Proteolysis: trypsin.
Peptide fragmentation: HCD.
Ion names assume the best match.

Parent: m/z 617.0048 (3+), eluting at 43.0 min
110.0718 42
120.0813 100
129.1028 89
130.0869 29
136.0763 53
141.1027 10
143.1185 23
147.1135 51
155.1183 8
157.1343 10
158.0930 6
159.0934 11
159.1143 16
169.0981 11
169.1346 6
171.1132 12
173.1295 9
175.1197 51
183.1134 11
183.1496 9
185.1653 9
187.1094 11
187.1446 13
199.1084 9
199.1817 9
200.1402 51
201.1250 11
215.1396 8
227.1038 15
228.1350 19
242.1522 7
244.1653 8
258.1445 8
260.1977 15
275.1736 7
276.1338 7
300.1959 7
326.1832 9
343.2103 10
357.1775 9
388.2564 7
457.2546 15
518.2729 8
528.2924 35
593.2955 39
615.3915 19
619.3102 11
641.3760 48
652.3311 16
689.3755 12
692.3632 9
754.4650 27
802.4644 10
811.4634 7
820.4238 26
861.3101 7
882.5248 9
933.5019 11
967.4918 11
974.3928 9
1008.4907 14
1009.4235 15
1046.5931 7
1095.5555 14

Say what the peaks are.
[(175.1197, "y1"), (343.2103, "y3"), (457.2546, "y4"), (528.2924, "y5"), (641.3760, "y6"), (754.4650, "y7"), (882.5248, "y8"), (200.1402, "b2"), (652.3311, "b6"), (820.4238, "b8"), (967.4918, "b9"), (1095.5555, "b10"), (158.0930, "y1-NH3"), (326.1832, "y3-NH3"), (183.1134, "b2-NH3"), (120.0813, "Imm-F")]

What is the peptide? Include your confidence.
KAPEPEPAFQILANPAR
Assignment confidence: 99%
Alternatives: -

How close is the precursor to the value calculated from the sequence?
The m/z should be 617.0037 in theory, so the error is +1.7 ppm.

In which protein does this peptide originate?
26S proteasome non-ATPase regulatory subunit 1 homolog (CAMPLR22A2D_LOCUS4300, A0A7H4LM40), residues 918 to 934 (other genes whose proteins hold it: 7).

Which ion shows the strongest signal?
What appears at m/z 120.0813 is Imm-F, namely the immonium ion of phenylalanine.

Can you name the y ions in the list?
y1, y3, y4, y5, y6, y7 and y8.